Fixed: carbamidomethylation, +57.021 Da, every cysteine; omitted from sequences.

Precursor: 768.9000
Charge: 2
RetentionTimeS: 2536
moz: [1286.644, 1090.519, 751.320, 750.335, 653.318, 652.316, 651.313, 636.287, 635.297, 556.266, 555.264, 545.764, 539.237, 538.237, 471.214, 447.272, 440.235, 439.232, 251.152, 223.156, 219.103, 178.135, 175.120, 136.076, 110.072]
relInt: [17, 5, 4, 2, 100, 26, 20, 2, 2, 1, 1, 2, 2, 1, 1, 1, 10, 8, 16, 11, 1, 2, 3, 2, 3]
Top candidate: HLPVPNLDPDTYR
Probability correct: 0.90
Mods: none
Chemical formula: C69H105N19O21
Calculated monoisotopic mass: 1535.7732 Da
Mass error: +7.9 ppm
Intensity explained: 37%
Bond coverage: 5 of 12
Order taken from the database: H1-L2, P3-V4, P5-D8, P9-D10, T11-Y12
Peaks accounted for: 175.120: y1, 439.232: y3, 651.313: y5, 1090.519: y9, 545.764: y9^2, 1286.644: y11, 251.152: b2, 447.272: b4, 223.156: a2, 110.072: H immonium, 136.076: Y immonium

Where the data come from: The specimen is from Homo sapiens. Ions fragmented via HCD.